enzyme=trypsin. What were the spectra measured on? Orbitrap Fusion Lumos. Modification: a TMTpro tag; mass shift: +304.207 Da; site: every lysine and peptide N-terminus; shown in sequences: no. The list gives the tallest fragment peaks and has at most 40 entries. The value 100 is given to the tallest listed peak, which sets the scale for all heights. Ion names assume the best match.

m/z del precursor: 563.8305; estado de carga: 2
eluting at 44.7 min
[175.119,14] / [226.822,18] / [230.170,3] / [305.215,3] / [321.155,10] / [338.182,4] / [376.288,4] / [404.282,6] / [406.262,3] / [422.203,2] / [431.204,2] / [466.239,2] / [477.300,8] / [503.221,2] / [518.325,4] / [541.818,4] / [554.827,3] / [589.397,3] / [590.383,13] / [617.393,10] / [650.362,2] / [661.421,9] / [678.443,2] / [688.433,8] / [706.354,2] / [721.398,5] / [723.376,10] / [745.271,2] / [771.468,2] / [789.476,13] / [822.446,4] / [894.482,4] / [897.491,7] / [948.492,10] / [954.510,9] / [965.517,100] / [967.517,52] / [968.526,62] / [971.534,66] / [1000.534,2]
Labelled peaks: [(175.119, "y1"), (305.215, "intact tag"), (321.155, "y2-NH3"), (338.182, "y2"), (406.262, "b1"), (466.239, "y3"), (477.300, "b2"), (554.827, "precursor-H2O++"), (590.383, "b3"), (650.362, "y5"), (661.421, "b4"), (721.398, "y6"), (771.468, "b5-H2O"), (789.476, "b5")]
Putative peptide: TALAQYR
Assignment confidence: almost certain, 99%
Mods: only the fixed ones
Error: -0.2 ppm
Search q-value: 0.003
Neutral mass: 1125.646 Da
Order taken from the database: none
Likely also present: VGGVATYR (2+), giving b3 518.325, b4 617.393, b5 688.433, y7 723.376